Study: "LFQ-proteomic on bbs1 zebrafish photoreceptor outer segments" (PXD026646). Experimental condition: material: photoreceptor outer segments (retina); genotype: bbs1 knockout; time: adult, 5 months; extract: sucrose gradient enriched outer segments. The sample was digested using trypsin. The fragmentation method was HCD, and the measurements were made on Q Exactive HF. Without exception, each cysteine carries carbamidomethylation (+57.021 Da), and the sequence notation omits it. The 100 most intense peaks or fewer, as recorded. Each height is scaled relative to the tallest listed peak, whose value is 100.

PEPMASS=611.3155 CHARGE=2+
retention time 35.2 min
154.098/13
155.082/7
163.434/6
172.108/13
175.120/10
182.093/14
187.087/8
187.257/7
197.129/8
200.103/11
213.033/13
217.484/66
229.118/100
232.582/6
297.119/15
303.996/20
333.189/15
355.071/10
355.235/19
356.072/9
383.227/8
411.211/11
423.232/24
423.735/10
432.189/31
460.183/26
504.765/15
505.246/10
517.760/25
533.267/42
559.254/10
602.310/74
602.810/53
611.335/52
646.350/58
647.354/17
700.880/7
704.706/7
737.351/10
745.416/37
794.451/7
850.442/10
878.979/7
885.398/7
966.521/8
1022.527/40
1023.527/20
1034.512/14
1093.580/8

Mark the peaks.
a2 at 172.108, y1 at 175.120, b2-H2O at 182.093, b2 at 200.103, b4-NH3 at 297.119, y3 at 333.189, b5-NH3 at 460.183, y5 at 533.267, b6-NH3 at 559.254, prec-H2O^2+ at 602.310, prec-H2O^2+ isotope at 602.810, y6 at 646.350, y6 isotope at 647.354, y7 at 745.416, y10 at 1022.527, y10 isotope at 1023.527, y11 at 1093.580

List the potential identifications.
{"QAGGYVIAEGTR": 0.99}

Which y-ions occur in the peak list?
y1, y3, y5, y6, y7, y10 and y11.

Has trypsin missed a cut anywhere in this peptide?
None were missed.

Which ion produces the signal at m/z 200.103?
m/z 200.103 represents b2, namely the first 2 residues (QA), charge 1+.